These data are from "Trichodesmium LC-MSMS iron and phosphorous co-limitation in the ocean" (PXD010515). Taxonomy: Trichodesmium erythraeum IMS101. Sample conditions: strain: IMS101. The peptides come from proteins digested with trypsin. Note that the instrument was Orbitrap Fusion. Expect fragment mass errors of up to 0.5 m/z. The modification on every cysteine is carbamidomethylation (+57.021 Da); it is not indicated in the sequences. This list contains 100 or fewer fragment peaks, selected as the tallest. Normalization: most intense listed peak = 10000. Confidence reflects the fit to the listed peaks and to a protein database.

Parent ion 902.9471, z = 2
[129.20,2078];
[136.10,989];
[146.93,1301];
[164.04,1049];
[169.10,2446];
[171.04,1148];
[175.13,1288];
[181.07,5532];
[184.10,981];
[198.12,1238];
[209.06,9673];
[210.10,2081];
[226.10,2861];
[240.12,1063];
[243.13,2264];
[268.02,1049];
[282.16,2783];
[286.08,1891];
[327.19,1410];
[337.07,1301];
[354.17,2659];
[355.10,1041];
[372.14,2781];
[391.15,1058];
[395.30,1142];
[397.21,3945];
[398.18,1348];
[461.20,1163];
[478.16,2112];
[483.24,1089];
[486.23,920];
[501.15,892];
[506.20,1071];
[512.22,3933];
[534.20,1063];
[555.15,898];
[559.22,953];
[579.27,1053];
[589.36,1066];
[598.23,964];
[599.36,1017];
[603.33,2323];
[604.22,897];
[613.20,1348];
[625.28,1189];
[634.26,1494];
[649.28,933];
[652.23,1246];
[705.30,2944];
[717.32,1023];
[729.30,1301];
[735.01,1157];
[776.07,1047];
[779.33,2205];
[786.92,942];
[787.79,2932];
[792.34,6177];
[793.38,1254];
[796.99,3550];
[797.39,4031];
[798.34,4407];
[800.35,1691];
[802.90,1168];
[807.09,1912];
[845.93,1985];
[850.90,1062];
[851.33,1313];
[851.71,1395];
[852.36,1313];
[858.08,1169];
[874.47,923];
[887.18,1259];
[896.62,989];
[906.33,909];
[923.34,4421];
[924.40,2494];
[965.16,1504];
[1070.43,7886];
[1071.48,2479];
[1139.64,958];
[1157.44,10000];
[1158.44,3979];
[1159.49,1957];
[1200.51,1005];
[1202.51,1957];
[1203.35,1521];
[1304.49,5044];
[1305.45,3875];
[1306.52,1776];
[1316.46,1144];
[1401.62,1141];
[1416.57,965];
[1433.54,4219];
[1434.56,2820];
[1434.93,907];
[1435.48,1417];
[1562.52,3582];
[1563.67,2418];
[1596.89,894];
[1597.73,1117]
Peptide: HAPAILGFSNPSTN[+0.9840]SYK, very likely
Chemical formula: C81H121N21O26
Monoisotopic mass: 1803.8792 Da
Precursor error: +0.3 ppm
Explained intensity: 20%
Labelled peaks: imm. Y 136.10, a2 181.07, b2 209.06, y3 397.21, y3 M+1 398.18, y4 512.22, b6 603.33, b6 M+1 604.22, y5 613.20, y7-H2O 779.33, y7 797.39, y11 1202.51, y11 M+1 1203.35, y15 1596.89